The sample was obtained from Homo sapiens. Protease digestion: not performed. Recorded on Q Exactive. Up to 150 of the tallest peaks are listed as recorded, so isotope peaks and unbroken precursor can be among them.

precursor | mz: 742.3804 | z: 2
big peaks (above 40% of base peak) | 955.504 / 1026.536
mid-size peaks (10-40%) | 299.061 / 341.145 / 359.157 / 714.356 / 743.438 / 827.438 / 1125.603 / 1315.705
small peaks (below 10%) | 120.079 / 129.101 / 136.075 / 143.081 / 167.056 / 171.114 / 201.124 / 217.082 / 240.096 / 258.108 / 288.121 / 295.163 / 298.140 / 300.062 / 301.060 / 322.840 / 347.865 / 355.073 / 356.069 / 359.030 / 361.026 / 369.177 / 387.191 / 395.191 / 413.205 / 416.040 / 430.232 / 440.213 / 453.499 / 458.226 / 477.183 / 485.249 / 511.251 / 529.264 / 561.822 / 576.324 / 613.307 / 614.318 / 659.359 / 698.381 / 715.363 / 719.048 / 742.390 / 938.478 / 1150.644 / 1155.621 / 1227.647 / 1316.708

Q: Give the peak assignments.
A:
485.25,y_3 +RFY
613.31,y_4 +Q
714.36,y_5 +T
827.44,y_6 +I
955.50,y_7 +Q
1026.54,y_8 +A
1125.60,y_9 +V
143.08,b_2 +AA
258.11,b_3 +D
359.16,b_4 +T
458.23,b_5 +V
529.26,b_6 +A
1155.62,b_11
938.48,y_7-NH3
240.10,b_3-H2O
341.15,b_4-H2O
440.21,b_5-H2O
511.25,b_6-H2O
430.23,a_5
171.11,internal VA
201.12,internal TV
217.08,internal DT
288.12,internal ADT
120.08,immonium F
136.08,immonium Y
715.36,y_5 isotope

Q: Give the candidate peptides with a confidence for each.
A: AADTVAQITQRFY (0.99)

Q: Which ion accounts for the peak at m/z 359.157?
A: What appears at m/z 359.157 is b_4, namely the first 4 residues (AADT), charge 1+.

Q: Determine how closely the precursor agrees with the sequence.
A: The deviation from the calculated m/z of 742.3806 is -0.3 ppm.

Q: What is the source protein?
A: HLA class I histocompatibility antigen, alpha chain F (HLA-F, P30511), residues 156 to 168.

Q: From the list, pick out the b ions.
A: b2, b3, b4, b5, b6 and b11.